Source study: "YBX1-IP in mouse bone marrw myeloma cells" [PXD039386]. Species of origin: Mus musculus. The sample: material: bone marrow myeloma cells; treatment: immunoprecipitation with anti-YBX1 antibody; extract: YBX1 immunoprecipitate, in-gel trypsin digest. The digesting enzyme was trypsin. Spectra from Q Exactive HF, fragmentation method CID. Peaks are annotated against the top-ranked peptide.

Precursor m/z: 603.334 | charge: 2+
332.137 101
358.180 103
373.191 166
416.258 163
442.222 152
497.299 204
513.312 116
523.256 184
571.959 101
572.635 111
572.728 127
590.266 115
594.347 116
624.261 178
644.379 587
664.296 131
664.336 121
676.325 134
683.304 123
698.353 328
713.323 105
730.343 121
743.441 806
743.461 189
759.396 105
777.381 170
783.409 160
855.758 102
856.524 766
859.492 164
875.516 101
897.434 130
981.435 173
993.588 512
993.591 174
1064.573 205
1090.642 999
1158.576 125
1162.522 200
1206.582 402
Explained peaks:
y3	416.258
y5	644.379
y6	743.441
y7	856.524
y8	993.588
y8++	497.299
y9	1090.642
b3-H2O	332.137
ID: DPHLVLDQLR
ID confidence: confident
Theoretical neutral mass: 1204.6564 Da
Explained intensity: 46%
Backbone bonds with an ion: 6 of 9
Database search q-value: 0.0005
Measured neutral mass: 1204.653 Da
Residues the ladder does not order: L6-D7, Q8-R10